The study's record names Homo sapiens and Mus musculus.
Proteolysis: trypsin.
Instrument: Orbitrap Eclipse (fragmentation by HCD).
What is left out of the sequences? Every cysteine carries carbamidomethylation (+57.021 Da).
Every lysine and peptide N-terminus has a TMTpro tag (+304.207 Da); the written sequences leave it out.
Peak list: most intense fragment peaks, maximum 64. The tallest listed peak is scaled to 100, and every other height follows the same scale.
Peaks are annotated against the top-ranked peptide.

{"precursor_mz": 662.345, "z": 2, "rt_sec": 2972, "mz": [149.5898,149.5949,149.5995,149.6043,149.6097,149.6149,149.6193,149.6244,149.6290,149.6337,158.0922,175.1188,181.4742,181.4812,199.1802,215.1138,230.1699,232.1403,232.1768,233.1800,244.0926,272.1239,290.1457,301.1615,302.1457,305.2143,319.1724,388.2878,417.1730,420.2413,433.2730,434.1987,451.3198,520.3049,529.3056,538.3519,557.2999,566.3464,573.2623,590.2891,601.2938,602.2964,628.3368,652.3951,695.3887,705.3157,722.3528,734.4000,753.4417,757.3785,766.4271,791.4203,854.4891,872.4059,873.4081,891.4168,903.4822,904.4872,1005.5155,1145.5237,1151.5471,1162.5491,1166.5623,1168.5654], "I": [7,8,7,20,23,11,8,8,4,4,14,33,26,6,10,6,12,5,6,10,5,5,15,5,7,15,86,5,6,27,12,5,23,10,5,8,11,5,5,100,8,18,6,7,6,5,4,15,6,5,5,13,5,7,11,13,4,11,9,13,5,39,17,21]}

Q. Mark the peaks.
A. y1 = 175.1188, y2 = 232.1403, y3 = 319.1724, y4 = 434.1987, y6 = 590.2891, y7 = 705.3157, y9 = 891.4168, b1 = 433.2730, b2 = 520.3049, b4 = 734.4000, b5 = 791.4203, b7 = 1005.5155, y1-NH3 = 158.0922, y2-NH3 = 215.1138, y3-H2O = 301.1615, y3-NH3 = 302.1457, y4-NH3 = 417.1730, y6-NH3 = 573.2623, y9-H2O = 873.4081, int(VDG) = 272.1239, tag ion = 305.2143

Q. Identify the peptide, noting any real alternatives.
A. QSVDGVDSGR (0.99)

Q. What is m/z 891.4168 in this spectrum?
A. The peak at m/z 891.4168 belongs to y9, i.e. the last 9 residues (SVDGVDSGR), charge 1+.

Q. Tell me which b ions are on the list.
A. b1, b2, b4, b5 and b7.

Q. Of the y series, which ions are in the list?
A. y1, y2, y3, y4, y6, y7 and y9.

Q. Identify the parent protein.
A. Elongin-A (Eloa, Q8CB77, Mus musculus), residues 338 to 347.